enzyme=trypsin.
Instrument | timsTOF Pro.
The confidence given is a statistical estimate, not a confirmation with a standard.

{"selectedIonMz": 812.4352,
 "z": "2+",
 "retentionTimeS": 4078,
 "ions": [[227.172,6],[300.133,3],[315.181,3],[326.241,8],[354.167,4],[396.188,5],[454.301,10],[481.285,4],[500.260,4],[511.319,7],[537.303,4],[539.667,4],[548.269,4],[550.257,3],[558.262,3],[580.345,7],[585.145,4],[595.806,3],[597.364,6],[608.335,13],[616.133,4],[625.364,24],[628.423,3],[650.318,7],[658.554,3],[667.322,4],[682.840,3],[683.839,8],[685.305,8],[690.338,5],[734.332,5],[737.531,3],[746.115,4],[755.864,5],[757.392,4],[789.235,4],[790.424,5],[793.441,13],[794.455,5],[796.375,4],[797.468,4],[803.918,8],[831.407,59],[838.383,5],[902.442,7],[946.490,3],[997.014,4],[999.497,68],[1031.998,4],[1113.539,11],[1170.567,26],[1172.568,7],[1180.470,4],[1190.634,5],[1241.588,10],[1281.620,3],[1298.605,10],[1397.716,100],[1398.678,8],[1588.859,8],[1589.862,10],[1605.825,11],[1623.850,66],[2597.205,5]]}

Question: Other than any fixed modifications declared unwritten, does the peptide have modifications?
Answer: None.

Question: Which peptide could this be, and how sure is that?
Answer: IIVGAGNPAPWNTWK
Probability: 99%
Other contenders: none close

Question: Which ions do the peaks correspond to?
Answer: 1397.716 -> y13 | 999.497 -> y8 | 1623.850 -> precursor | 831.407 -> y6 | 1170.567 -> y10 | 625.364 -> b7 | 608.335 -> b7-NH3 | 793.441 -> b9 | 1113.539 -> y9 | 1241.588 -> y11 | 454.301 -> b5 | 1298.605 -> y12 | 803.918 -> precursor-NH3 2+ | 685.305 -> int. PWNTW | 326.241 -> b3 | 902.442 -> y7 | 511.319 -> b6 | 597.364 -> a7 | 227.172 -> b2 | 1190.634 -> b12 | 690.338 -> y13-H2O 2+ | 548.269 -> y9-H2O 2+ | 500.260 -> y8 2+ | 1281.620 -> y12-NH3 | 315.181 -> y2-H2O

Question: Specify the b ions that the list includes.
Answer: b2, b3, b5, b6, b7, b9 and b12.

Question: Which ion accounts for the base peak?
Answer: At m/z 1397.716 the ion is y13, which denotes the last 13 residues (VGAGNPAPWNTWK), charge 1+.